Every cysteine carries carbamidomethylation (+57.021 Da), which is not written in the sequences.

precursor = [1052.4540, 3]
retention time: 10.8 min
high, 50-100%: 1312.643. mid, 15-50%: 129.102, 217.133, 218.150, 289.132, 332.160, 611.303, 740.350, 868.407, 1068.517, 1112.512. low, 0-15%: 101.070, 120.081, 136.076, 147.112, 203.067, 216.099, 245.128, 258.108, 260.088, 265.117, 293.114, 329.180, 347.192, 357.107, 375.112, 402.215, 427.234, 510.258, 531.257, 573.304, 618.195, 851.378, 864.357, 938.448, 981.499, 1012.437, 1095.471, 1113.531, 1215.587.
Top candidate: CKLEEM[+15.9949]GFQDSDGDSQPFSLQETYEAK - 0.99
Mods: oxidation on M6; Molecular formula: C133H199N33O52S2; Calculated monoisotopic mass: 3154.3383 Da; Mass error: +0.6 ppm; Matched intensity: 87%; Precursor neutral mass: 3154.340 Da; Order taken from the database: C1-K2, E5-G7, F8-Q16
Peak labels: y1 +K (147.11) | y2 +A (218.15) | y3 +E (347.19) | y4 +Y (510.26) | y5 +T (611.30) | y6 +E (740.35) | y7 +Q (868.41) | y8 +L (981.50) | y9 +S (1068.52) | y10 +F (1215.59) | y11 +P (1312.64) | b2 +CK (289.13) | b3 +L (402.22) | b4 +E (531.26) | b7 +EM[+15.9949]G (864.36) | y1-H2O (129.10) | y3-H2O (329.18) | y7-NH3 (851.38) | DS internal (203.07) | SQ internal (216.10) | PF-CO internal (217.13) | PF internal (245.13) | QE internal (258.11) | SDG internal (260.09) | TY internal (265.12) | YE internal (293.11) | PFS internal (332.16) | DSDG internal (375.11) | PFSLQ internal (573.30) | imm. Q (101.07) | imm. F (120.08) | imm. Y (136.08)

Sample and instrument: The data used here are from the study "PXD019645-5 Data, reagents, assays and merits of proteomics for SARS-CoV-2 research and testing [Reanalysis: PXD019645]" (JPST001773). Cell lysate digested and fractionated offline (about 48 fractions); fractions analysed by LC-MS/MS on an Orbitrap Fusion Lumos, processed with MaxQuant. The protease used was trypsin. Instrument used: Orbitrap Fusion Lumos.